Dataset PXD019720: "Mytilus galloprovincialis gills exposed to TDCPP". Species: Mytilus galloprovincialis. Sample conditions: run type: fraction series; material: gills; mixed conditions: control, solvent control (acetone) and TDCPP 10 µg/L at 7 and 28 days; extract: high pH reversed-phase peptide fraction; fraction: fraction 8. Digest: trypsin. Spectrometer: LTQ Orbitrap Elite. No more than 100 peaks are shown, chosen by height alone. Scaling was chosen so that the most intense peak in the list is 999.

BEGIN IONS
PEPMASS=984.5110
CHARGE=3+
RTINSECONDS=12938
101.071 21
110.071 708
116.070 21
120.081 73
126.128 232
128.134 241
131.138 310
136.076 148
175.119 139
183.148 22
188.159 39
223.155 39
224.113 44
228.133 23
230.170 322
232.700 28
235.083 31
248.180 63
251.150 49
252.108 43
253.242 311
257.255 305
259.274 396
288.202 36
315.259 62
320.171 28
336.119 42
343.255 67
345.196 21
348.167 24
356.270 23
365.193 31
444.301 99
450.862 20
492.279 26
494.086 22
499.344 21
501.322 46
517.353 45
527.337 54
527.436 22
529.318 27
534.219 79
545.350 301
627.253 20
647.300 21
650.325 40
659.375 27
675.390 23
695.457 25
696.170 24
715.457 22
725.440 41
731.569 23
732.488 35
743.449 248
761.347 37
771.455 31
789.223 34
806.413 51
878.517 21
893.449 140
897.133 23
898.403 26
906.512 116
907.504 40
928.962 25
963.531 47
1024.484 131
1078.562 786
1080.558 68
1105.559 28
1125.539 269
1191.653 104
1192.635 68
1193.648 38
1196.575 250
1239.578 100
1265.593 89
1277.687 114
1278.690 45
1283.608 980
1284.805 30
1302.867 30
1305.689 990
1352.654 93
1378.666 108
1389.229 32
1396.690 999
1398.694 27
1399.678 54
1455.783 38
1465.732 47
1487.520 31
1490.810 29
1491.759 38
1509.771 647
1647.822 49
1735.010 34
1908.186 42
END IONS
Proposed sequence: [+229.1629]-LTTPTYGDLNHLISATMSGVTTC[+57.0215]LR
Posterior probability: 99%
Mods: a TMT 6/10/11-plex tag on the N-terminus and carbamidomethylation on C23
Formula: C124[13C]4H212N33[15N]O41S2
Calculated mass: 2950.5095 Da
Mass error: +0.6 ppm
Matched intensity: 76%
Backbone bonds with an ion: 20 of 24
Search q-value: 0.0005
From protein: Tubulin beta chain (MGAL_10B069054, A0A8B6BWE2)
Protein positions: 217-241
Species: Mytilus galloprovincialis
Order taken from the database: P4-T5, G19-V20, T21-C23
Annotation: y13 = 1396.690, b10 = 1305.689, y12 = 1283.608, b8 = 1078.562, H immonium = 110.071, y14 = 1509.771, whole tag = 230.170, reporter ion = 131.138, b3 = 545.350, y10 = 1125.539, y11 = 1196.575, b5 = 743.449, reporter ion = 128.134, reporter ion = 126.128, Y immonium = 136.076, y8 = 893.449, y1 = 175.119, y9 = 1024.484, b6 = 906.512, a10 = 1277.687, b9 = 1191.653, b2 = 444.301, y12-H2O = 1265.593, internal PTYGD = 534.219, b1 = 343.255, a1 = 315.259, b3-H2O = 527.337, y7 = 806.413, internal HL = 251.150, b7 = 963.531, a3 = 517.353, a10 isotope = 1278.690, internal NH-CO = 224.113, internal NH = 252.108, internal YGD = 336.119, b5-H2O = 725.440, y5 = 650.325, internal HL-CO = 223.155, y14-H2O = 1491.759, y2 = 288.202, internal LNH = 365.193, y17-NH3++ = 928.962, internal LN = 228.133, a5 = 715.457, a6 = 878.517, internal PTYGDL = 647.300